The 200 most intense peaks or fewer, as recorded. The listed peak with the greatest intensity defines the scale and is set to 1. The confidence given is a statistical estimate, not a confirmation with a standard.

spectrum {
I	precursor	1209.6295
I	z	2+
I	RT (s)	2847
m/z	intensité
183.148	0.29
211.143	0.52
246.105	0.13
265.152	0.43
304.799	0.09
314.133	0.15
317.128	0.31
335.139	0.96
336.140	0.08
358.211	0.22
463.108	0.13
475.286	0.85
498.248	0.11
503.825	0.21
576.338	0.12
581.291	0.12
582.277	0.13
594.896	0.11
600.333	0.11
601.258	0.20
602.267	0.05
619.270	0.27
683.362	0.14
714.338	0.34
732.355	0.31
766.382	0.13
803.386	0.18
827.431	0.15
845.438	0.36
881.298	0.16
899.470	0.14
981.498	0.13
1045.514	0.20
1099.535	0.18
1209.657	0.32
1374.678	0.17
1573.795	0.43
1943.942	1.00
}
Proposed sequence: SGTIMELLAEDGKPVSVDTPLFV (confidence 90%)
Mods: none
Chemical formula: C108H176N24O36S
Theoretical neutral mass: 2417.2400 Da
Precursor mass error: +1.8 ppm
Explained intensity: 62%
Bond coverage: 8 of 22
Observed mass: 2417.244 Da
Cleavage: one end was not made by the enzyme
Explained peaks: 265.152 is y2 +FV, 475.286 is y4 +PL, 576.338 is y5 +T, 1573.795 is y15, 246.105 is b3 +SGT, 619.270 is b6 +IME, 732.355 is b7 +L, 845.438 is b8 +L, 1045.514 is b10 +AE, 1943.942 is b19, 601.258 is b6-H2O, 714.338 is b7-H2O, 827.431 is b8-H2O, 183.148 is PL-CO internal, 211.143 is PL internal, 314.133 is DTP internal, 358.211 is PLF internal, 498.248 is PVSVD internal, 602.267 is b6-H2O+i

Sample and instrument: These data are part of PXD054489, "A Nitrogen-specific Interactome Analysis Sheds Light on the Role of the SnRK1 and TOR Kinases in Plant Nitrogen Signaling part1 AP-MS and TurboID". Sample organism: Arabidopsis thaliana. The sample: strain: PSB-D cell culture; material: cell suspension culture cells. The protease here was trypsin. Run on Q Exactive.